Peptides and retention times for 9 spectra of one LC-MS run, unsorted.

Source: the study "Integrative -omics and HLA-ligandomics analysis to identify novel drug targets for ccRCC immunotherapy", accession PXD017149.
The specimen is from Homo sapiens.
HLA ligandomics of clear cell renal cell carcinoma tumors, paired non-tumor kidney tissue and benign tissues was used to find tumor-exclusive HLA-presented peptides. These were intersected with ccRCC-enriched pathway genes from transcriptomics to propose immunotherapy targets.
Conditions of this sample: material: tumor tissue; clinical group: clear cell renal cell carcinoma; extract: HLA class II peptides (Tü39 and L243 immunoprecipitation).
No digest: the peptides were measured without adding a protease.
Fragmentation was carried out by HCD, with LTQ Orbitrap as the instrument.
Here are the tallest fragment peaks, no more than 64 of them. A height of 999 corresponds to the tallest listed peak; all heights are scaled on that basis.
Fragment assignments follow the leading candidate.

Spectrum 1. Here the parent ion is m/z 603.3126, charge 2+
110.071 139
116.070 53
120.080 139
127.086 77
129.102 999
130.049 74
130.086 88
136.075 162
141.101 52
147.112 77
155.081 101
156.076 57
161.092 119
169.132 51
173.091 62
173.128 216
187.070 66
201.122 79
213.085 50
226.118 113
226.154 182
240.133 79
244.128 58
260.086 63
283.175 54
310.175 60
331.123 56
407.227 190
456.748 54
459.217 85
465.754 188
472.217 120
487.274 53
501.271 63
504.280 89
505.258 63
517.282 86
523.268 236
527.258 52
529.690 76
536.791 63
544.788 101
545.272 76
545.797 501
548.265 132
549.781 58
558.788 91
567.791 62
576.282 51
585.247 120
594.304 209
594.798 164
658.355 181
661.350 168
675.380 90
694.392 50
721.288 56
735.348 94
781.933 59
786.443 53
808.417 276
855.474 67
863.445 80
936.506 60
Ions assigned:
mz,ion
161.092,y(2)
548.265,y(6)
661.350,y(7)
808.417,y(8)
936.506,y(9)
517.282,y(10)++
545.797,y(11)++
545.272,b(5)
658.355,b(6)
786.443,b(7)
465.754,b(9)++
523.268,b(10)++
558.788,b(11)++
536.791,y(11)-H2O++
527.258,b(5)-H2O
855.474,b(8)-H2O
456.748,b(9)-H2O++
549.781,b(11)-H2O++
594.304,parent-H2O++
594.798,parent-NH3++
260.086,SGD internal
283.175,GPK internal
331.123,SGDA internal
120.080,F immonium
Call: DGPKFLKSGDAA - very strong, 99%
tR = 38.7 min

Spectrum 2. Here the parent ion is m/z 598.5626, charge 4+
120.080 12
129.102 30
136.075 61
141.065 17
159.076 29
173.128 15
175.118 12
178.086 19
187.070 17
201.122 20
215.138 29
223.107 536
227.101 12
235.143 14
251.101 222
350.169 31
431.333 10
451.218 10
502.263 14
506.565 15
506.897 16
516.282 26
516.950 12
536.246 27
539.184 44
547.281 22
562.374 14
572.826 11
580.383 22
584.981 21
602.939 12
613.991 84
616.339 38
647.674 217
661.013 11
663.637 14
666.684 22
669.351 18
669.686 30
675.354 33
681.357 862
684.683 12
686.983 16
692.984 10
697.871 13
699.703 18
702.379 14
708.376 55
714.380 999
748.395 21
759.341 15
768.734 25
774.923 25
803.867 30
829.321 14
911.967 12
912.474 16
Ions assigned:
mz,ion
175.118,y(1)
547.281,y(5)
516.282,y(10)++
572.826,y(11)++
616.339,y(12)++
697.871,y(13)++
748.395,y(14)++
584.981,y(16)+++
613.991,y(17)+++
647.674,y(18)+++
681.357,y(19)+++
714.380,y(20)+++
768.734,y(21)+++
251.101,b(2)
350.169,b(3)
451.218,b(4)
911.967,y(17)-NH3++
223.107,a(2)
141.065,SA-H2O internal
159.076,SA internal
173.128,VT-CO internal
201.122,VT internal
136.075,Y immonium
912.474,y(17)-NH3++ 13C
Call: SYVTTSTRTYSLGSALRPSTSR - very strong, 99%
tR = 51.3 min

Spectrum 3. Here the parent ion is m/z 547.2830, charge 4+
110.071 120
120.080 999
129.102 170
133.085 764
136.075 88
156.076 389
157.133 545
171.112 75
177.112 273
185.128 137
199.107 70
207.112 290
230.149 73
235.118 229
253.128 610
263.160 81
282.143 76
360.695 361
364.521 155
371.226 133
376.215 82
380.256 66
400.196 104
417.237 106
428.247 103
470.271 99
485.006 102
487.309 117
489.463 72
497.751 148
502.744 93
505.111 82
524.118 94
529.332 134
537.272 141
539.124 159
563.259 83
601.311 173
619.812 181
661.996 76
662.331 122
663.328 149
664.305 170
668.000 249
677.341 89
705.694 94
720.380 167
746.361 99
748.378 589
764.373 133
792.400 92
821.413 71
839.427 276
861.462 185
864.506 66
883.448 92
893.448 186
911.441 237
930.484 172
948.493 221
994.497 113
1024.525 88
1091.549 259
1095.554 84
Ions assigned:
mz,ion
156.076,y(1)
253.128,y(2)
400.196,y(3)
563.259,y(4)
664.305,y(5)
792.400,y(6)
893.448,y(7)
994.497,y(8)
497.751,y(8)++
1091.549,y(9)
364.521,y(9)+++
619.812,y(10)++
663.328,y(11)++
668.000,y(16)+++
705.694,y(17)+++
185.128,b(2)
470.271,b(4)
601.311,b(5)
748.378,b(6)
861.462,b(7)
948.493,b(8)
1095.554,b(9)
235.118,y(2)-H2O
537.272,y(9)-H2O++
930.484,b(8)-H2O
157.133,a(2)
720.380,a(6)
171.112,PT-CO internal
199.107,PT internal
230.149,TK internal
428.247,PTTK internal
110.071,H immonium
120.080,F immonium
136.075,Y immonium
Call: ALERMFLSFPTTKTYFPH - very strong, 99%
tR = 76.3 min

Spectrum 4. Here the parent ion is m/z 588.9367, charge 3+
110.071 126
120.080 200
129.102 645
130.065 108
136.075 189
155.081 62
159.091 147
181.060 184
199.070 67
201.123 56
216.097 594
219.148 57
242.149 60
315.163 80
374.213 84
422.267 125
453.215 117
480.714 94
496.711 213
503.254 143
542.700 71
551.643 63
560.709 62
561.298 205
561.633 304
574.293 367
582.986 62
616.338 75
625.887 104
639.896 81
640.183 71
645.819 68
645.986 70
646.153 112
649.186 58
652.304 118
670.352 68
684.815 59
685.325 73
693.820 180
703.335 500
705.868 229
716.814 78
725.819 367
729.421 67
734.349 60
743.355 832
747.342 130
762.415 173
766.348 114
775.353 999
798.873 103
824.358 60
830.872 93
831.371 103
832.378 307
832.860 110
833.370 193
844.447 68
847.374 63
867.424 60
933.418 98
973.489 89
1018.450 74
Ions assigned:
mz,ion
374.213,y(3)
503.254,y(4)
574.293,y(5)
703.335,y(6)
832.378,y(7)
1018.450,y(8)
652.304,y(10)++
725.819,y(11)++
775.353,y(12)++
216.097,b(2)
315.163,b(3)
747.342,b(6)
933.418,b(7)
685.325,y(6)-H2O
693.820,y(11)-CH4SO++
716.814,y(11)-H2O++
743.355,y(12)-CH4SO++
766.348,y(12)-H2O++
830.872,y(13)-NH3++
199.070,b(2)-NH3
159.091,W immonium
831.371,y(13)-NH3++ 13C
Call: SQVM[+15.9949]REWEEAERQA - very strong, 99%
tR = 43.5 min

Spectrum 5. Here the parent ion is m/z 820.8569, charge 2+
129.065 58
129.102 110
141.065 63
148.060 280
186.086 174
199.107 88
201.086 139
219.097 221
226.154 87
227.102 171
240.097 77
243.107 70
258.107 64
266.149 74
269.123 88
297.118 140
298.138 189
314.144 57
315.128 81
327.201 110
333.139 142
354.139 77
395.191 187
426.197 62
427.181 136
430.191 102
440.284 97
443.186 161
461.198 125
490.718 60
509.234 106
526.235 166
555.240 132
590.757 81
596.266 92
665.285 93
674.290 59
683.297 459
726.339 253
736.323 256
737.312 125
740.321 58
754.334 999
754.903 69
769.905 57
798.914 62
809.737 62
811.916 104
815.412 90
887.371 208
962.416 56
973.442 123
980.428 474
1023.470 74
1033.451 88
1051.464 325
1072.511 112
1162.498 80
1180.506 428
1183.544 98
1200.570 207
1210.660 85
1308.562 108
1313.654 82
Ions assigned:
mz,ion
148.060,y(1)
219.097,y(2)
333.139,y(4)
461.198,y(5)
887.371,y(9)
266.149,b(3)
395.191,b(4)
509.234,b(5)
596.266,b(6)
683.297,b(7)
754.334,b(8)
980.428,b(10)
1051.464,b(11)
1180.506,b(12)
1308.562,b(13)
201.086,y(2)-H2O
258.107,y(3)-H2O
315.128,y(4)-H2O
443.186,y(5)-H2O
665.285,b(7)-H2O
736.323,b(8)-H2O
737.312,b(8)-NH3
962.416,b(10)-H2O
1033.451,b(11)-H2O
1162.498,b(12)-H2O
726.339,a(8)
1023.470,a(11)
129.065,GA internal
186.086,QG internal
199.107,PE-CO internal
227.102,PE internal
243.107,QGG internal
298.138,PAE internal
314.144,QGGA internal
427.181,PEAE internal
555.240,PEAEQ internal
Call: PPAENSSAPEAEQGGAE - very strong, 99%
tR = 33.8 min

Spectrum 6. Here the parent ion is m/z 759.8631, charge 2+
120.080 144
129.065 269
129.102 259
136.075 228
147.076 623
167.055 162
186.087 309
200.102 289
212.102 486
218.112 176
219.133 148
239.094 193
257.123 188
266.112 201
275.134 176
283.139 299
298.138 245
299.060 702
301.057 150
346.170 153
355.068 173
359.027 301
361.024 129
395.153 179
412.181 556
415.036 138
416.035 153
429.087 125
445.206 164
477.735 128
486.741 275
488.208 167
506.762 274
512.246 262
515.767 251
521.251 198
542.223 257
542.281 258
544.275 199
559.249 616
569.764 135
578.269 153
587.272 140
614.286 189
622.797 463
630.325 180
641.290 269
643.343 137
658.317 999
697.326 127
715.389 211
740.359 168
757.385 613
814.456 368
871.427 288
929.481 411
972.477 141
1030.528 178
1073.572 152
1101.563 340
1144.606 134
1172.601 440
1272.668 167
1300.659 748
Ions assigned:
mz,ion
147.076,y(2)
218.112,y(3)
275.134,y(4)
346.170,y(5)
212.102,b(2)
283.139,b(3)
412.181,b(4)
559.249,b(5)
658.317,b(6)
757.385,b(7)
871.427,b(8)
972.477,b(9)
129.065,y(2)-H2O
200.102,y(3)-H2O
257.123,y(4)-H2O
266.112,b(3)-NH3
395.153,b(4)-NH3
542.223,b(5)-NH3
641.290,b(6)-NH3
740.359,b(7)-NH3
630.325,a(6)
186.087,GAG internal
298.138,PAE internal
445.206,PAEF internal
544.275,PAEFV internal
643.343,PAEFVV internal
120.080,F immonium
Call: NPAEFVVNTSNAGAGA - very strong, 99%
Likely also present: LRSWTAVDTAAQIS [z=2] - y(2) 219.133, b(6) 715.389, b(7) 814.456, b(8) 929.481, b(9) 1030.528, b(10) 1101.563, b(11) 1172.601, b(12) 1300.659
tR = 60.8 min

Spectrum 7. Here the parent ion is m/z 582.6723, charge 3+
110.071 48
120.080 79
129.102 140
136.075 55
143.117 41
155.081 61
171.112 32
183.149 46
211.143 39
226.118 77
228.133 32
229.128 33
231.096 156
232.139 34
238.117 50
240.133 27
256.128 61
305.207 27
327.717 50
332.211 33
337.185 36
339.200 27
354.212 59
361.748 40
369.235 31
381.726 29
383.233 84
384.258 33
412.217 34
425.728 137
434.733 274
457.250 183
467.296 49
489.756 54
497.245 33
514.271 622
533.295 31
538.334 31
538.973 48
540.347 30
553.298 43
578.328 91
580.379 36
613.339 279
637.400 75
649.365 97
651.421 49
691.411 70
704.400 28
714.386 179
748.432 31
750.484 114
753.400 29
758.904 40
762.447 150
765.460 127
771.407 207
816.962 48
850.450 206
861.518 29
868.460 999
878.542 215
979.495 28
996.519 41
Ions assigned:
mz,ion
232.139,y(2)
457.250,y(4)
229.128,y(4)++
514.271,y(5)
613.339,y(6)
714.386,y(7)
771.407,y(8)
868.460,y(9)
434.733,y(9)++
996.519,y(10)
704.400,y(14)++
816.962,y(16)++
211.143,b(2)
339.200,b(3)
467.296,b(4)
580.379,b(5)
651.421,b(6)
750.484,b(7)
878.542,b(8)
497.245,y(5)-NH3
753.400,y(8)-H2O
850.450,y(9)-H2O
425.728,y(9)-H2O++
979.495,y(10)-NH3
489.756,y(10)-H2O++
861.518,b(8)-NH3
183.149,a(2)
143.117,AV-CO internal
155.081,PG internal
171.112,AV internal
226.118,PQ internal
228.133,VQ internal
238.117,PGT-H2O internal
256.128,PGT internal
354.212,PQK internal
412.217,PGTVG internal
538.334,PQKIA internal
637.400,PQKIAV internal
Call: IPQKIAVQPGTVGPQGR - very strong, 99%
tR = 45.8 min

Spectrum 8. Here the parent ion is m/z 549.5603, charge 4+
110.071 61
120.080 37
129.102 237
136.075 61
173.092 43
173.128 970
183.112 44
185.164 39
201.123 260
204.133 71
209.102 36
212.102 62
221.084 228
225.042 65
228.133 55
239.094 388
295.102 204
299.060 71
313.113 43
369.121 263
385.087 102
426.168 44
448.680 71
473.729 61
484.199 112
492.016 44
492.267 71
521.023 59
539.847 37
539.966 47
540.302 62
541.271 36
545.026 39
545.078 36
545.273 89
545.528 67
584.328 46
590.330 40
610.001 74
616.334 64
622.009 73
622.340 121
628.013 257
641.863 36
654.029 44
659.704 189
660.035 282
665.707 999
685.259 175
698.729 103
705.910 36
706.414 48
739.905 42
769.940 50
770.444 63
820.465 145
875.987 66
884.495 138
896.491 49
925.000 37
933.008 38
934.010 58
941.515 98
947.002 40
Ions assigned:
mz,ion
204.133,y(2)
641.863,y(10)++
705.910,y(11)++
769.940,y(12)++
820.465,y(13)++
884.495,y(14)++
941.515,y(15)++
628.013,y(15)+++
665.707,y(16)+++
698.729,y(17)+++
201.123,b(2)
622.009,b(15)+++
129.102,y(1)-H2O
875.987,y(14)-NH3++
933.008,y(15)-NH3++
183.112,b(2)-H2O
173.128,a(2)
228.133,IN internal
120.080,F immonium
136.075,Y immonium
622.340,b(15)+++ 13C
706.414,y(11)++ 13C
770.444,y(12)++ 13C
Call: TVINQTQKENLRKFYKGK - strong, 90%
tR = 37.5 min

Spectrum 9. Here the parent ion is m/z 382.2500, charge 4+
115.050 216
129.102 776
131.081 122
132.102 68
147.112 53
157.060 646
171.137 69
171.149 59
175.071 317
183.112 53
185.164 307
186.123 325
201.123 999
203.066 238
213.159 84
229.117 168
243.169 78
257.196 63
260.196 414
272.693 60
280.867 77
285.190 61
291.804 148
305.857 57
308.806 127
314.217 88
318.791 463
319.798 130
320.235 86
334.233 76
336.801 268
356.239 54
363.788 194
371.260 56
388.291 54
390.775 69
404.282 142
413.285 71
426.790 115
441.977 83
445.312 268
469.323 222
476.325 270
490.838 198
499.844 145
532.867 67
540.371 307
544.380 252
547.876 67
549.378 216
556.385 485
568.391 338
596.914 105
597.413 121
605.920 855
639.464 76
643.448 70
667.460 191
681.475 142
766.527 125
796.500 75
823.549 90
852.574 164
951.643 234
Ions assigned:
mz,ion
132.102,y(1)
260.196,y(2)
388.291,y(3)
445.312,y(4)
544.380,y(5)
272.693,y(5)++
643.448,y(6)
499.844,y(9)++
556.385,y(10)++
371.260,y(10)+++
605.920,y(11)++
404.282,y(11)+++
441.977,y(12)+++
203.066,b(2)
243.169,y(2)-NH3
547.876,y(10)-NH3++
175.071,a(2)
285.190,VGK internal
314.217,GKK internal
356.239,RAK internal
413.285,VGKK internal
469.323,IRAK internal
Call: SDIVIRAKVVGKKL - very strong, 99%
tR = 41.5 min